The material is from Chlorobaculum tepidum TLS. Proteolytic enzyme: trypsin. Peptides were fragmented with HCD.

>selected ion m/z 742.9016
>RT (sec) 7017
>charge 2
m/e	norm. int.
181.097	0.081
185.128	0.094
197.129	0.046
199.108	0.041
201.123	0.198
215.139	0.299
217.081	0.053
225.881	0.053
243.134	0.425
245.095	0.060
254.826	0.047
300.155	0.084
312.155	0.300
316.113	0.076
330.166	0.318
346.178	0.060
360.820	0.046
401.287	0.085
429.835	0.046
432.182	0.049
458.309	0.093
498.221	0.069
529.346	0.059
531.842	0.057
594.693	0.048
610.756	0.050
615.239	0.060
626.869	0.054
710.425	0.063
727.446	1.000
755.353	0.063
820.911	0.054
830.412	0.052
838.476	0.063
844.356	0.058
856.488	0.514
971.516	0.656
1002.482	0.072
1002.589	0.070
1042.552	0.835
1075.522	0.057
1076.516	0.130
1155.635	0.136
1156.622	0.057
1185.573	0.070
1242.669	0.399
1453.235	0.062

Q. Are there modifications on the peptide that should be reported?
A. Negative.

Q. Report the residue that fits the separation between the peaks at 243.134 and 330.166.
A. Peak-to-peak difference 87.032; matches serine (S), residue mass 87.032.

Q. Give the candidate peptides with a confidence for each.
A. {"LESLADEPTAGILR": "99%"}

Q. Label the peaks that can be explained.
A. 181.097 = internal PT-H2O, 185.128 = internal LA, 199.108 = internal PT, 201.123 = internal SL, 215.139 = a2, 217.081 = internal ES, 243.134 = b2, 300.155 = internal LAD, 312.155 = b3-H2O, 316.113 = internal ADE, 330.166 = b3, 401.287 = y3, 458.309 = y4, 529.346 = y5, 710.425 = y7-NH3, 727.446 = y7, 838.476 = y8-H2O, 856.488 = y8, 971.516 = y9, 1042.552 = y10, 1155.635 = y11, 1242.669 = y12

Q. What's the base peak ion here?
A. The signal at m/z 727.446 corresponds to y7, namely the last 7 residues (PTAGILR), charge 1+.

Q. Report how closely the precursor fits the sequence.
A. The m/z calculates to 742.9014, so the error is +0.3 ppm.

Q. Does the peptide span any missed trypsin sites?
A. None.